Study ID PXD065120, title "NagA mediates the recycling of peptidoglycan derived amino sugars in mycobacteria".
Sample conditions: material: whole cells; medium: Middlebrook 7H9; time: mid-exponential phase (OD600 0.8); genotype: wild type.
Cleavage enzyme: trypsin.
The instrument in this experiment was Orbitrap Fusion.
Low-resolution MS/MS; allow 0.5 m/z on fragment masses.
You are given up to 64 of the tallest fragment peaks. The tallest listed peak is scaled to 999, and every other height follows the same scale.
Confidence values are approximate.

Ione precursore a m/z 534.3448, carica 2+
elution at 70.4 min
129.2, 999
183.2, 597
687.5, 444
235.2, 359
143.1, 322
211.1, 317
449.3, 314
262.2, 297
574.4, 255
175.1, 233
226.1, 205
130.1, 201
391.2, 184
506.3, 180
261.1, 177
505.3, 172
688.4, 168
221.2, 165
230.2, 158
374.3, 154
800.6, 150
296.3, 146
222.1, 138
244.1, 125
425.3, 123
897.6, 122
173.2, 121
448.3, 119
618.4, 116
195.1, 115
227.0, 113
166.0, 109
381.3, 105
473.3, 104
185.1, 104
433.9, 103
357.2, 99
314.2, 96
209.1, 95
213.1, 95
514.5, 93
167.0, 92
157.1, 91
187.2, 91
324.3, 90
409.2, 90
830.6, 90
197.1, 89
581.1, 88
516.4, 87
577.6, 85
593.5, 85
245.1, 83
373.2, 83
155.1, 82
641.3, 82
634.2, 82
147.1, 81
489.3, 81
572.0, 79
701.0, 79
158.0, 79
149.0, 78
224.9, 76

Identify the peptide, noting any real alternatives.
GIPIITVINK [99%]

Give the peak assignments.
- 147.1: y1+
- 261.1: y2+
- 374.3: y3+
- 473.3: y4+
- 574.4: y5+
- 687.5: y6+
- 800.6: y7+
- 897.6: y8+
- 449.3: y8++
- 381.3: b4+
- 129.2: y1-H2O+
- 143.1: a2+
- 688.4: y6+ isotope

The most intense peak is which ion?
It is y1-H2O+ at m/z 129.2: the last residue (K), charge 1+ after loss of water.